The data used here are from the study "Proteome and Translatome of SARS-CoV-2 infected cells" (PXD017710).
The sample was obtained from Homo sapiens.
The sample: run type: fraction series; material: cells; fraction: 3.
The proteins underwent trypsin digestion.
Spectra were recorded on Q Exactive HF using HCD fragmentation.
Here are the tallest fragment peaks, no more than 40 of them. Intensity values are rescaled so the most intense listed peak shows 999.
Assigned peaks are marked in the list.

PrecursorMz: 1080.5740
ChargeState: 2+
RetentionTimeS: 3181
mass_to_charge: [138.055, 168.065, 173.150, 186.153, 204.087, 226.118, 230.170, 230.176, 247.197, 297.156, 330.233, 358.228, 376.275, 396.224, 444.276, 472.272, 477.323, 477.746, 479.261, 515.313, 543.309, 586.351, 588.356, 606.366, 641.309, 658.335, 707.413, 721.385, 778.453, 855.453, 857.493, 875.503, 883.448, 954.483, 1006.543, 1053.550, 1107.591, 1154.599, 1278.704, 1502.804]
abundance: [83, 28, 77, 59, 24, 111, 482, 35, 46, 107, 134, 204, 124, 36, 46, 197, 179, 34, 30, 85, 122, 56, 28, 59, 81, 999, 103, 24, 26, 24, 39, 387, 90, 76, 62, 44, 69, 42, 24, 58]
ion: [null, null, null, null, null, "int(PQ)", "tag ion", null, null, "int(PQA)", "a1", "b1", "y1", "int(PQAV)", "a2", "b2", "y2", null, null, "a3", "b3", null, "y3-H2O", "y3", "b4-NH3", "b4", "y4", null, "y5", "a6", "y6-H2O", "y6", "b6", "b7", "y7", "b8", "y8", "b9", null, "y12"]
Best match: (+229.16)-QNADPQAVTMPATETK(+229.16)
Estimated probability: 0.99
Chemical formula: C86[13C]8H156N22[15N]2O31S
Calculated mass: 2159.1298 Da
Error: +1.7 ppm
Explained intensity: 89%
Cleavages seen: 14 of 15
Taxon: Homo sapiens
Measured neutral mass: 2159.133 Da
Stretches of unproven order: P5-Q6